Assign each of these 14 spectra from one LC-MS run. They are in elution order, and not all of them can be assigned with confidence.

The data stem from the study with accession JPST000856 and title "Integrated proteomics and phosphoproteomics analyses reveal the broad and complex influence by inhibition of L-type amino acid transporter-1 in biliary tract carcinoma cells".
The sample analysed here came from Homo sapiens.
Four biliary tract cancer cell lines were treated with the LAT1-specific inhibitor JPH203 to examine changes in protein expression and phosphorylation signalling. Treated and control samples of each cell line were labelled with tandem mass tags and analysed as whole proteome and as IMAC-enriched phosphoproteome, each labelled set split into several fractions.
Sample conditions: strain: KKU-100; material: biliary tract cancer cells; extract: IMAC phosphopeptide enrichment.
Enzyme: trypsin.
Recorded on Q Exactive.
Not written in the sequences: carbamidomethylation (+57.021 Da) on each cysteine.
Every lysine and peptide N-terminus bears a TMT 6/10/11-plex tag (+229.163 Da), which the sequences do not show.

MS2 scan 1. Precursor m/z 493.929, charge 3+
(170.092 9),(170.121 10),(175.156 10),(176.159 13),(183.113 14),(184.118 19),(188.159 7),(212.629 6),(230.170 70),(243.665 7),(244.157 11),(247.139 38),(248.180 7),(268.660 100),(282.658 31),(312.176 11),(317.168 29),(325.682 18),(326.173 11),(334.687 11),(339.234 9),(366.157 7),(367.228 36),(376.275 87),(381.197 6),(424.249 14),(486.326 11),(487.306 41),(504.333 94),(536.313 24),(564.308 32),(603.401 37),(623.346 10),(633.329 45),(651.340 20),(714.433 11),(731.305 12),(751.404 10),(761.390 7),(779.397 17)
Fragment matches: b1²⁺ 184.12, b2²⁺ 212.63, cleaved tag 230.17, y2-NH3²⁺ 244.16, b3-H3PO4²⁺ 247.14, b4-H3PO4²⁺ 282.66, b5-H3PO4²⁺ 326.17, a1 339.23, b5-H2O²⁺ 366.16, b1 367.23, y1 376.28, b2 424.25, y2-H2O 486.33, y2-NH3 487.31, y2 504.33, b4-H3PO4 564.31, y3 603.40, b5-H3PO4 651.34, y4-NH3 714.43, b5-H2O 731.31, b6-H3PO4 779.40
Possible peptides:
  HGS[Phospho]ASQVQK (0.99)
Formula: C54[13C]8H105N16[15N]2O21P | Cleavages seen: 5 of 8 | From protein: Neurofibromin (NF1, P21359) | Order taken from the database: S3-Q6

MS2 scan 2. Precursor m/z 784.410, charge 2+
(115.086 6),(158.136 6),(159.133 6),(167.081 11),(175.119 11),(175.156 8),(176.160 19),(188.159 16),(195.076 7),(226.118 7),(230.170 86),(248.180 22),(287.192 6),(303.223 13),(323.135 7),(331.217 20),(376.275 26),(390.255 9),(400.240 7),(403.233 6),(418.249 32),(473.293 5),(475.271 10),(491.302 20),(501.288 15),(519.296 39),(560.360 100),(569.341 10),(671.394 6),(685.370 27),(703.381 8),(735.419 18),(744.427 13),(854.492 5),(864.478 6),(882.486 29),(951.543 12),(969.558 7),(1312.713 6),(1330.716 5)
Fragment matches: PQ internal 226.12, cleaved tag 230.17, a1 303.22, b1 331.22, y1 376.28, a2 390.26, b2-H2O 400.24, b2 418.25, a3 491.30, b3-H2O 501.29, b3 519.30, y3 560.36, y4-NH3 671.39, b5-H3PO4 685.37, precursor-H3PO4²⁺ 735.42, y6-H3PO4 854.49, y7-H3PO4 951.54
Possible peptides:
  TSTPS[Phospho]PQPSK (0.95)
Formula: C59[13C]8H113N14[15N]2O24P | Cleavages seen: 5 of 9 | From protein: Structural maintenance of chromosomes protein 5 (SMC5, Q8IY18) | Order taken from the database: P4-Q7, P8-S9

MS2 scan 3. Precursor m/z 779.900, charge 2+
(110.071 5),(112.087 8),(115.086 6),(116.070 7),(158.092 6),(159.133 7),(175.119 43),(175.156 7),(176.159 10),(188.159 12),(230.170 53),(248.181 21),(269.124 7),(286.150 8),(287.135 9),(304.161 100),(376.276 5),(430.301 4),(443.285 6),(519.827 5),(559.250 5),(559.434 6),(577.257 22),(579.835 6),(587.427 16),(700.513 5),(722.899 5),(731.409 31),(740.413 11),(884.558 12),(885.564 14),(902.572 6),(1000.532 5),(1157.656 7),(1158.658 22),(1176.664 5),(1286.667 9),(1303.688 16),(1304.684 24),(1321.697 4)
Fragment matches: immonium R-NH3 112.09, y1-NH3 158.09, y1 175.12, cleaved tag 230.17, y2-H2O 286.15, y2-NH3 287.14, y2 304.16, y5-H2O 559.25, a1 559.43, y5 577.26, b1 587.43, b2 700.51, b4-H3PO4 884.56, b7-H3PO4 1157.66
Possible peptides:
  KLS[Phospho]DASDER (0.80)
  KLSDAS[Phospho]DER (0.15)
Positional isomers that this scan does not fully resolve.
From protein: Protein FAM91A1 (FAM91A1, Q658Y4)

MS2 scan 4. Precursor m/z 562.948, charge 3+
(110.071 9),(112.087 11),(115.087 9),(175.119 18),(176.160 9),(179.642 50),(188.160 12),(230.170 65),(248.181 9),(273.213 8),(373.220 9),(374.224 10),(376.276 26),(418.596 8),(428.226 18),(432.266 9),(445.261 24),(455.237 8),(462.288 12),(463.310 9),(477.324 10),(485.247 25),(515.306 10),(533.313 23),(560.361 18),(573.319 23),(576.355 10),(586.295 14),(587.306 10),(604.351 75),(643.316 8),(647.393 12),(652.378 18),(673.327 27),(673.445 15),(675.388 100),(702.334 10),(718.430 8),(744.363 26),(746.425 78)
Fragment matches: immonium R-NH3 112.09, y1 175.12, cleaved tag 230.17, y4-H3PO4 428.23, b2 432.27, y5-H3PO4 485.25, b3-H2O 515.31, b3 533.31, a4 576.36, y6-H3PO4 586.30, b4 604.35, a5 647.39, y7-H3PO4 673.33, b5 675.39, a6 718.43, y8-H3PO4 744.36, b6 746.43
Possible peptides:
  TTTAAAVASTGPSS[Phospho]R (0.60)
  TTTAAAVASTGPS[Phospho]SR (0.40)
Positional isomers that this scan does not fully resolve.
From protein: Microtubule-associated protein 4 (MAP4, P27816)

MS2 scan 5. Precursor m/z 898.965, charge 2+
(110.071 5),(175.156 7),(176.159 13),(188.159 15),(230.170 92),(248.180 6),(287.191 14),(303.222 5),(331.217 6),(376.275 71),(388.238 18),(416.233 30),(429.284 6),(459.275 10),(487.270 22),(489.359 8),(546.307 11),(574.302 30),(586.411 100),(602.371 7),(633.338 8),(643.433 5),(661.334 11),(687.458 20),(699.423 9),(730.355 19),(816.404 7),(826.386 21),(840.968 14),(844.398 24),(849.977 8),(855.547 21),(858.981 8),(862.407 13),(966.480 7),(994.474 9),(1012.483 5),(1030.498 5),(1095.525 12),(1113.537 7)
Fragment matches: cleaved tag 230.17, b1 287.19, y1 376.28, a2 388.24, b2 416.23, a3 459.28, b3 487.27, y2 489.36, a4 546.31, b4 574.30, y3 586.41, a5 633.34, b5 661.33, y4 687.46, b6-H3PO4 730.36, b7-H3PO4 844.40, precursor-H3PO4²⁺ 849.98, y6 855.55, b9-H3PO4 1012.48, b10-H3PO4 1113.54
Possible peptides:
  GEASSS[Phospho]NPATPIK (0.90)
Formula: C68[13C]8H128N17[15N]2O28P | Cleavages seen: 10 of 12 | From protein: Golgin subfamily A member 3 (GOLGA3, Q08378) | Order taken from the database: S6-N7, P8-A9

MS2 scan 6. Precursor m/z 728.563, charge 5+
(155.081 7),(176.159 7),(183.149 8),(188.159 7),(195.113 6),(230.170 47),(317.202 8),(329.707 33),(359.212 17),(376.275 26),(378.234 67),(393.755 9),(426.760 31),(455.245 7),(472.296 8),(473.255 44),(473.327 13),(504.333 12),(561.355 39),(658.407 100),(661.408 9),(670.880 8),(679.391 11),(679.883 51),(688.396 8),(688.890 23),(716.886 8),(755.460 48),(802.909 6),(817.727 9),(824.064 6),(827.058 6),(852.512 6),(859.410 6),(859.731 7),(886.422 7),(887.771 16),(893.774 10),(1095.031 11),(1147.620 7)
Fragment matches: PG internal 155.08, PP internal 195.11, cleaved tag 230.17, b1 317.20, y4²⁺ 329.71, y1 376.28, y5²⁺ 378.23, y6²⁺ 426.76, b3-H3PO4 473.26, y2 504.33, y3 561.36, y4 658.41, y5 755.46, y6 852.51, y20-H2O²⁺ 1147.62
Possible peptides:
  SSS[Phospho]PAGETEGDREPQARPGEGTAPLPPPGQK (0.70)
  SS[Phospho]SPAGETEGDREPQARPGEGTAPLPPPGQK (0.20)
Positional isomers that this scan does not fully resolve.
From protein: Death-inducer obliterator 1 (DIDO1, Q9BTC0)

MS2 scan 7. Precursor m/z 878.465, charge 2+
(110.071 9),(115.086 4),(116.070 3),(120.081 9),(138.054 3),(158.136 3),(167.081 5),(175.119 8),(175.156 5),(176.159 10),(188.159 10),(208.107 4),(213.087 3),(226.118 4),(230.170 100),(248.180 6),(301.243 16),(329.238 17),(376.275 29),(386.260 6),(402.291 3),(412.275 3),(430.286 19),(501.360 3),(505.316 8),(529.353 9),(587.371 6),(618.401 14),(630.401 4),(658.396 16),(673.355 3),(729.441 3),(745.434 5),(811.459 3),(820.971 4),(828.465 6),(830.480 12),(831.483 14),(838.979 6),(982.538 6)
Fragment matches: cleaved tag 230.17, a1 301.24, b1 329.24, y1 376.28, a2 402.29, b2-H2O 412.28, b2 430.29, a3 501.36, y2 505.32, b3 529.35, y3 618.40, a4 630.40, b4 658.40, b5 745.43, b6-H3PO4 828.47, y5 830.48
Possible peptides:
  VTVEST[Phospho]PDLEK (0.98)
Formula: C68[13C]8H129N14[15N]2O28P | Cleavages seen: 9 of 10 | From protein: Ensconsin (MAP7, Q14244) | Order taken from the database: P7-D8

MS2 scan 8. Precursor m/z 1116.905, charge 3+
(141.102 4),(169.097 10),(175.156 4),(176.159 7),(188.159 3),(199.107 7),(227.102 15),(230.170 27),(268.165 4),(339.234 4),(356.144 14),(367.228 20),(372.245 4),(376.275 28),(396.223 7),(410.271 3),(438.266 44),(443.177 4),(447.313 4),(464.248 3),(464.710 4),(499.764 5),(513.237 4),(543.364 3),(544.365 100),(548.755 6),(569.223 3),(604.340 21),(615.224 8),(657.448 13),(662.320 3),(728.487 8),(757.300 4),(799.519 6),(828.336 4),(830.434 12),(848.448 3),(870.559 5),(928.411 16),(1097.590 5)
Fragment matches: AP-CO internal 141.10, AP internal 169.10, PE-CO internal 199.11, PE internal 227.10, cleaved tag 230.17, b3²⁺ 268.17, a1 339.23, PEE internal 356.14, b1 367.23, y1 376.28, PAVQ internal 396.22, a2 410.27, b2 438.27, PEES internal 443.18, y2 447.31, b7-H3PO4²⁺ 464.25, b6²⁺ 464.71, b8-H3PO4²⁺ 499.76, b7²⁺ 513.24, y3 544.37, b8²⁺ 548.76, b4-H3PO4 604.34, PEESGD internal 615.22, y4 657.45, b10²⁺ 662.32, y5 728.49, y6 799.52, b6-H3PO4 830.43, y7 870.56, b6 928.41, b9-H3PO4 1097.59
Possible peptides:
  HAPS[Phospho]PEPAVQGTGVAGVPEESGDAAAIPAK (0.99)
Formula: C137[13C]8H233N36[15N]2O50P | Cleavages seen: 14 of 29 | From protein: Uracil-DNA glycosylase (UNG, P13051) | Order taken from the database: S4-E6, V9-Q10, G11-D23

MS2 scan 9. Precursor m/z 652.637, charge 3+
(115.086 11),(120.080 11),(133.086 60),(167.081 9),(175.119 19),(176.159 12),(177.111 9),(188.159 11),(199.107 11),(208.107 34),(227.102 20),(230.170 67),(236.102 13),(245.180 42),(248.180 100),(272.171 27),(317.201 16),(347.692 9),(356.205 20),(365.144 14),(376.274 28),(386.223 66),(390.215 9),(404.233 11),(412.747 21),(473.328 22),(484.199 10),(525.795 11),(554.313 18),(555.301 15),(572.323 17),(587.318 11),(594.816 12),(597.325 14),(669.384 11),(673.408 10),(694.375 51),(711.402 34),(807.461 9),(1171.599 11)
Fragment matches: y1 175.12, cleaved tag 230.17, y2 272.17, b1 317.20, y5-NH3²⁺ 347.69, y5²⁺ 356.21, b2-H3PO4 386.22, y6-NH3²⁺ 404.23, y6²⁺ 412.75, b2 484.20, y8²⁺ 525.80, b4-H3PO4 554.31, y4-NH3 597.33, y5-NH3 694.38, y5 711.40, y6-NH3 807.46
Possible peptides:
  SS[Phospho]PASS[Phospho]PELPWRPR (0.60)
  SSPAS[Phospho]S[Phospho]PELPWRPR (0.20)
  SS[Phospho]PAS[Phospho]SPELPWRPR (0.15)
Positional isomers that this scan does not fully resolve.
From protein: Protein FAM53C (FAM53C, Q9NYF3)

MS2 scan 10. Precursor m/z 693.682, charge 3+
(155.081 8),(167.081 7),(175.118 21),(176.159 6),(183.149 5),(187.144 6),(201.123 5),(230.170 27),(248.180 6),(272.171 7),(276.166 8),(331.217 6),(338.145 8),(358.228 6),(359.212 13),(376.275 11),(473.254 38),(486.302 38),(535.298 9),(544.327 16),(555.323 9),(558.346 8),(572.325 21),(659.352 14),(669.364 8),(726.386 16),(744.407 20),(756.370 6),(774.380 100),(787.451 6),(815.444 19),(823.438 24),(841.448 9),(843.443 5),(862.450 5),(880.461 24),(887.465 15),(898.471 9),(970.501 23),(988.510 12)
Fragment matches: GP internal 155.08, y1 175.12, cleaved tag 230.17, y2 276.17, a1 331.22, b1 359.21, b2 473.25, y4 486.30, a3 544.33, y5-H3PO4 555.32, b3 572.33, b4 659.35, y6-H3PO4 669.36, y7-H3PO4 726.39, b5-H2O 756.37, b5 774.38, y8-H3PO4 823.44, y9-H3PO4 880.46, b6 887.47, b7-H2O 970.50, b7 988.51
Possible peptides:
  ENVSDLTLGPGNS[Phospho]PITR (0.99)
Formula: C82[13C]4H145N23[15N]O33P | Cleavages seen: 10 of 16 | From protein: AMMECR1-like protein (AMMECR1L, Q6DCA0) | Order taken from the database: L8-S13, P14-I15

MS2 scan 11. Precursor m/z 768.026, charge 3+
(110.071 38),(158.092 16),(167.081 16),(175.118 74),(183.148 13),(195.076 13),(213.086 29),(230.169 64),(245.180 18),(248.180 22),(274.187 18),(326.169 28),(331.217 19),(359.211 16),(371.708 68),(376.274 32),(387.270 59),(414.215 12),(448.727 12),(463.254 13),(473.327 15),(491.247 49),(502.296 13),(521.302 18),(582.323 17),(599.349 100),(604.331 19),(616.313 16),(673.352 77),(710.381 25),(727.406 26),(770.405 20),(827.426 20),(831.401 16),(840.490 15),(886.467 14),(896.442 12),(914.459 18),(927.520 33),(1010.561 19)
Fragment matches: y1-NH3 158.09, y1 175.12, PD internal 213.09, cleaved tag 230.17, y2 274.19, PDL internal 326.17, b1 331.22, y3 387.27, a2 463.25, b2 491.25, y4 502.30, y5-NH3 582.32, y5 599.35, b3 604.33, b4-H3PO4 673.35, y6-NH3 710.38, y6 727.41, b5-H3PO4 770.41, b6-H3PO4 827.43, y7 840.49, b7-H3PO4 914.46, y8 927.52, y9-CH4SO 1010.56
Possible peptides:
  TCLS[Phospho]PGSSEM[Oxidation]SLQPDLVR (0.99)
Formula: C89[13C]4H158N24[15N]O36PS2 | Cleavages seen: 11 of 17 | From protein: Ankyrin repeat domain-containing protein 12 (ANKRD12, Q6UB98) | Order taken from the database: S4-M10

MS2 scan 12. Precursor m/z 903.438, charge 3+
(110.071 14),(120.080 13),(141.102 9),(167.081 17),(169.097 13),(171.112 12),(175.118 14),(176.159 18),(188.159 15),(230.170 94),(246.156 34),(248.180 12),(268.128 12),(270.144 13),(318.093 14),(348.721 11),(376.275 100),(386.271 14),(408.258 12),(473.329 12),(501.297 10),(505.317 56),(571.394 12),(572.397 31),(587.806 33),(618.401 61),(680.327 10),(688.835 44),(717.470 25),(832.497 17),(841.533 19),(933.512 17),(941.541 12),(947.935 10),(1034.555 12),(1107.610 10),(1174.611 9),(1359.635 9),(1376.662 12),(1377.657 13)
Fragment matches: immonium F 120.08, cleaved tag 230.17, DSD internal 318.09, b4-H3PO4²⁺ 348.72, y1 376.28, b1 386.27, y2 505.32, b8-H3PO4²⁺ 587.81, y3 618.40, b10-H3PO4²⁺ 688.84, y4 717.47, y5 832.50, y7 1034.56, b8-H3PO4 1174.61, b10-H3PO4 1376.66, b10-H3PO4+i 1377.66
Possible peptides:
  RQLS[Phospho]FSEDSDLSSDDVLEK (0.95)
  RQLSFS[Phospho]EDSDLSSDDVLEK (0.05)
Positional isomers that this scan does not fully resolve.
Formula: C106[13C]8H185N26[15N]2O45P | Cleavages seen: 7 of 18 | From protein: [F-actin]-monooxygenase MICAL3 (MICAL3, Q7RTP6) | Order taken from the database: Q2-S12, S13-D14

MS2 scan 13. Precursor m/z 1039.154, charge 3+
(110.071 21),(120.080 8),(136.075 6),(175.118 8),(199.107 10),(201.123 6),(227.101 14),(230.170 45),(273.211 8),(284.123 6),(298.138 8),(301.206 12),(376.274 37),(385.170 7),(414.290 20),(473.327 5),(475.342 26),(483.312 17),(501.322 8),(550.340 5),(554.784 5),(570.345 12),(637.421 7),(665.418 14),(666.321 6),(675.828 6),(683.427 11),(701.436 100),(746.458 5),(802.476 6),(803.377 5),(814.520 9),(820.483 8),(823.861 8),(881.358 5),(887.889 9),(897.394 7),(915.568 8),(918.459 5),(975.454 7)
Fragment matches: immonium H 110.07, PE-CO internal 199.11, LS internal 201.12, PE internal 227.10, cleaved tag 230.17, a1 273.21, b1 301.21, y1 376.27, b2 414.29, a3 473.33, y2 475.34, b3-H2O 483.31, b3 501.32, b4-H3PO4 570.35, b11-H3PO4²⁺ 675.83, b5-H3PO4 683.43, y4 701.44, y5 814.52, b6-H3PO4 820.48, b14-H3PO4²⁺ 881.36, y6 915.57, b6 918.46
Possible peptides:
  ALSS[Phospho]LHGDDQDS[Phospho]EDEVLTIPEVK (0.80)
  ALS[Phospho]SLHGDDQDS[Phospho]EDEVLTIPEVK (0.15)
Positional isomers that this scan does not fully resolve.
From protein: Cation-independent mannose-6-phosphate receptor (IGF2R, P11717)

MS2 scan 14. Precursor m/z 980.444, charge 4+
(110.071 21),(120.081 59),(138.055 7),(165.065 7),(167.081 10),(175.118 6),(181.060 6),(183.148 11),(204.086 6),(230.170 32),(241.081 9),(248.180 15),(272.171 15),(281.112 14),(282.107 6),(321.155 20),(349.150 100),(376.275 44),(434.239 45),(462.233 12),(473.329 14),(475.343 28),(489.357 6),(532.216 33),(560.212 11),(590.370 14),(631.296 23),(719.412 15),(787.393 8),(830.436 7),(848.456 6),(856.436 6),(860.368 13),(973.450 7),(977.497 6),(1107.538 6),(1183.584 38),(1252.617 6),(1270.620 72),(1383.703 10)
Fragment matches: immonium H 110.07, cleaved tag 230.17, y1 376.28, y2 475.34, y3 590.37, y4 719.41, b6 787.39, y5-H2O 830.44, y5 848.46, y6 977.50
Possible peptides:
  CGSGPVHIS[Phospho]GQHLVAVEEDAESEDEEEEDVK (0.60)
  CGSGPVHISGQHLVAVEEDAES[Phospho]EDEEEEDVK (0.20)
  CGS[Phospho]GPVHISGQHLVAVEEDAESEDEEEEDVK (0.10)
Positional isomers that this scan does not fully resolve.
From protein: Nucleophosmin (NPM1, P06748)